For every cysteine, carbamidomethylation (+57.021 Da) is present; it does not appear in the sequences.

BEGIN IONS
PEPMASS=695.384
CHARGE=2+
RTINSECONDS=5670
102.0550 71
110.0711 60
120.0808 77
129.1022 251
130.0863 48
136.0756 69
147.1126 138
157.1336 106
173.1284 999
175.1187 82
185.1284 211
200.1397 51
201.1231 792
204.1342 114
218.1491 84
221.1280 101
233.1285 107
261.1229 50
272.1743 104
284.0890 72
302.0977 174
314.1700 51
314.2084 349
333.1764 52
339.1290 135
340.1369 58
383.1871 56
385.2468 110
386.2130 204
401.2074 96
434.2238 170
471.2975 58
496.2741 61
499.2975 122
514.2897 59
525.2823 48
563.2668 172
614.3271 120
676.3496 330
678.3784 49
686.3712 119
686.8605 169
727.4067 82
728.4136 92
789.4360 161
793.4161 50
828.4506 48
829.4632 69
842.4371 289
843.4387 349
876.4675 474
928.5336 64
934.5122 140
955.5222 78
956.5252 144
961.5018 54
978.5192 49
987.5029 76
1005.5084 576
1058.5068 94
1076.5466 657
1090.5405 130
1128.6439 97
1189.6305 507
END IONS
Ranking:
1. SILAESILETEGK	90%
Molecular formula: C60H104N14O23
Calculated monoisotopic mass: 1388.7399 Da
Bond coverage: 11 of 12
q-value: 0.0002
Residues the ladder does not order: S1-I2
Peak identities:
- immonium E, 102.0550
- y1-H2O, 129.1022
- y1-NH3, 130.0863
- y1, 147.1126
- internal-LA-CO, 157.1336
- a2, 173.1284
- internal-LA, 185.1284
- b2, 201.1231
- y2, 204.1342
- internal-LAE, 314.1700
- b3, 314.2084
- y3, 333.1764
- b4, 385.2468
- y7-H2O(2+), 386.2130
- y4, 434.2238
- b5-H2O, 496.2741
- b5, 514.2897
- y5, 563.2668
- y6, 676.3496
- precursor-H2O(2+), 686.3712
- precursor-NH3(2+), 686.8605
- y7, 789.4360
- y8, 876.4675
- a9, 928.5336
- b9, 956.5252
- y9-H2O, 987.5029
- y9, 1005.5084
- y10, 1076.5466
- y11, 1189.6305
Probable second peptide in the scan: EGDMIDIDIPNR [z=2] - y1 175.1187, b3 302.0977, y4 499.2975, y5 614.3271, y6 727.4067, y7 842.4371, y8 955.5222

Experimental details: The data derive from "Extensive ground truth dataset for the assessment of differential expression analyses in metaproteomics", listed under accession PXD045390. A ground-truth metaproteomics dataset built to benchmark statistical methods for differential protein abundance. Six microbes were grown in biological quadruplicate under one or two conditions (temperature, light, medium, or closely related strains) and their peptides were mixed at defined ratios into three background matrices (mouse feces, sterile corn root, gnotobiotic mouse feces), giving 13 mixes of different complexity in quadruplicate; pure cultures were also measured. The peptides come from proteins digested with trypsin. Fragment spectra were generated by HCD and measured on Orbitrap Exploris 480.